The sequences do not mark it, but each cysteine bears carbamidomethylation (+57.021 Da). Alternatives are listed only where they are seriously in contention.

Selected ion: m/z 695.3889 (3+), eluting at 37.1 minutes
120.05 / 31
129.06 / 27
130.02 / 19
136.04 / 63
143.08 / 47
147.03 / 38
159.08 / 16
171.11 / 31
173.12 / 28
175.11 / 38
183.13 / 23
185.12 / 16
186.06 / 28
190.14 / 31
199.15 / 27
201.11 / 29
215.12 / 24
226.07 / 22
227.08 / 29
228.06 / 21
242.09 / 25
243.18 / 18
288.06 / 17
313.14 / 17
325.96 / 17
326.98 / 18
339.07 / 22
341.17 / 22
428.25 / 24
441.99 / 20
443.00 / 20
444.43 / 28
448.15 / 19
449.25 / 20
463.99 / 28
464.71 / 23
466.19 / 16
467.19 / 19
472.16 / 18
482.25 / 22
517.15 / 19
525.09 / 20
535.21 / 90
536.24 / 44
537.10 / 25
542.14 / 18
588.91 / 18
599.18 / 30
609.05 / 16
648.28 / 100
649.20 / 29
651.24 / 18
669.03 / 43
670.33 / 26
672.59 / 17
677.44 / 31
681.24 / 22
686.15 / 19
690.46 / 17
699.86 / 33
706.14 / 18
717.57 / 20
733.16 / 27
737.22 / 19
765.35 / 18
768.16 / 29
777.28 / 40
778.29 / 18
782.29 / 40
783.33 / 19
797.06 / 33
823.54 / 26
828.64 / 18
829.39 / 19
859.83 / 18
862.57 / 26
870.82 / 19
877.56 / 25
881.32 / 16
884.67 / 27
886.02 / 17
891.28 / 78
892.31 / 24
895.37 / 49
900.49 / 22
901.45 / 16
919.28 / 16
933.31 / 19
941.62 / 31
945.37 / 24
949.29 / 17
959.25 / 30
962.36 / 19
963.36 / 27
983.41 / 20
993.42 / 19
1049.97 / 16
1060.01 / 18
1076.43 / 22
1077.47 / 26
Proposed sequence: GLGSLQLLLLNANEISCIR, probability 99%
Modifications: only the fixed ones
Precursor mass error: -0.5 ppm
Bonds covered: 13 of 18
Neutral mass: 2083.145 Da
Order not shown by the fragments: G1-L2, G3-L5, Q6-L8
Peak assignments: 143.08 a2; 171.11 b2; 175.11 y1; 288.06 y2; 428.25 b5; 448.15 y3; 535.21 y4; 648.28 y5; 649.20 y5 isotope; 765.35 b8-NH3 or y13++; 777.28 y6; 778.29 y6 isotope; 782.29 b8; 783.33 b8 isotope; 891.28 y7; 892.31 y7 isotope; 895.37 b9; 962.36 y8; 1076.43 y9

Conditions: Species listed for the study: Drosophila melanogaster and Homo sapiens. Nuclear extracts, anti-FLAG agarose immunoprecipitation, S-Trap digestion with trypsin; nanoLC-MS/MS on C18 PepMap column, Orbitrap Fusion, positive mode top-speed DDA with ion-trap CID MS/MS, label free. Cleavage enzyme: trypsin. Spectrometer: Orbitrap Fusion. Low-resolution MS/MS; allow 0.5 m/z on fragment masses.